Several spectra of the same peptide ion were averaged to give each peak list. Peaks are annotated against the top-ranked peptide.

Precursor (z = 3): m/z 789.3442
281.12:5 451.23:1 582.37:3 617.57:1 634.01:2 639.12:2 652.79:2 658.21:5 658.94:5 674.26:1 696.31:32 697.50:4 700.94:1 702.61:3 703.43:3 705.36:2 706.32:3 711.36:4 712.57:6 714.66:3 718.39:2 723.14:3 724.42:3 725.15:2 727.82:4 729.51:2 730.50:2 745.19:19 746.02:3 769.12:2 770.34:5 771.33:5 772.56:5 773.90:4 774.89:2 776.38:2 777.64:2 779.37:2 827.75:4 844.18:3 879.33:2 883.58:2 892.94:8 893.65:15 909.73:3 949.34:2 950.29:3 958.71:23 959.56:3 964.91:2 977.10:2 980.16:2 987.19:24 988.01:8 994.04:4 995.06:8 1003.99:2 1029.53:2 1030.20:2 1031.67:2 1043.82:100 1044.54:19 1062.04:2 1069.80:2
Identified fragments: 281.12 is y2 +FD, 582.37 is y5 +MGL, 770.34 is y7 +GM, 892.94 is b15²⁺, 958.71 is b16²⁺ +M, 987.19 is b17²⁺ +G, 1043.82 is b18²⁺ +L, 696.31 is b18³⁺, 745.19 is b19³⁺ +F, 714.66 is b12-H3PO4²⁺, 844.18 is b15-H3PO4²⁺, 909.73 is b16-H3PO4²⁺
Rank 1: (me2)-K(me2)VEEVK(me2)DESS(ph)DDAGMMGLFD (prob. 50%); or (me2)-K(me2)VEEVK(me2)DES(ph)SDDAGMMGLFD (prob. 40%)
Positional isomers that this scan does not fully resolve.
Protein: Large ribosomal subunit protein P2x (RPP2C, Q9LH85); Residues: 96-115; Organism: Arabidopsis thaliana

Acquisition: The sample comes from Arabidopsis thaliana. Fragmentation = CID. Low-resolution MS/MS; allow 0.5 m/z on fragment masses.